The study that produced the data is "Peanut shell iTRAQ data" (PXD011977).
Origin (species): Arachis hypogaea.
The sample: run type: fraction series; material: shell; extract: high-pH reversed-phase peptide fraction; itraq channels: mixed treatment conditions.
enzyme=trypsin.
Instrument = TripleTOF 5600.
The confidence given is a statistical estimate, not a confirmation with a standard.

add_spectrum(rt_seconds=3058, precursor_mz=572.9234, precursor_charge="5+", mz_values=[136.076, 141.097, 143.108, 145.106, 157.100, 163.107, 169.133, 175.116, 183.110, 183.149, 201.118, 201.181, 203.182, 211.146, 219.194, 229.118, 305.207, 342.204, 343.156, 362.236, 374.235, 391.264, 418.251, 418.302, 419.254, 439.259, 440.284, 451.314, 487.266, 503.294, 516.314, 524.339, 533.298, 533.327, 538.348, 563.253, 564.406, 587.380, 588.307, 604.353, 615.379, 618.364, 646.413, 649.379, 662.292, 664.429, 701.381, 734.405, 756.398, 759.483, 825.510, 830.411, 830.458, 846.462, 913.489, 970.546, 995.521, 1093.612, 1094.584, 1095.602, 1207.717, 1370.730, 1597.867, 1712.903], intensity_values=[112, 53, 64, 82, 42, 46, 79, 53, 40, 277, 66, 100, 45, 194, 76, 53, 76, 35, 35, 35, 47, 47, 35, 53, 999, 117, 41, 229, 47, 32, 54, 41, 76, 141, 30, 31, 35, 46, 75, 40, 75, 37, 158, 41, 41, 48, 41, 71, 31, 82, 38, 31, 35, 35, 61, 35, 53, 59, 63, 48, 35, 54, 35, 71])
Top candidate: (+304.21)-NPVPIPLIDINYLVESDGRK(+304.21), probability 99%
PTMs: an iTRAQ 8-plex tag on the N-terminus and an iTRAQ 8-plex tag on K20; Precursor mass error: -17.9 ppm; Share of listed intensity explained: 62%; Bonds covered: 13 of 19; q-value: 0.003; Specificity: one end was not made by the enzyme
Ions assigned: b1 at 419.254, internal-PI-CO at 183.149, y1 at 451.314, internal-PI at 211.146, internal-PLID at 439.259, Imm-Y at 136.076, whole tag at 305.207, y11^3+ at 533.298, b3 at 615.379, y10-NH3^2+ at 734.405, y12 at 1712.903, internal-ID-CO at 201.118, y7 at 1094.584, y13^2+ at 913.489, b2 at 516.314, y9 at 1370.730, internal-ID at 229.118, y6 at 995.521, y7 isotope at 1095.602, y3 at 664.429, a1 at 391.264, a3 at 587.380, internal-PIPLID at 649.379, y8^2+ at 604.353, b5 at 825.510, internal-LID at 342.204, y8 at 1207.717, internal-DIN at 343.156, y11 at 1597.867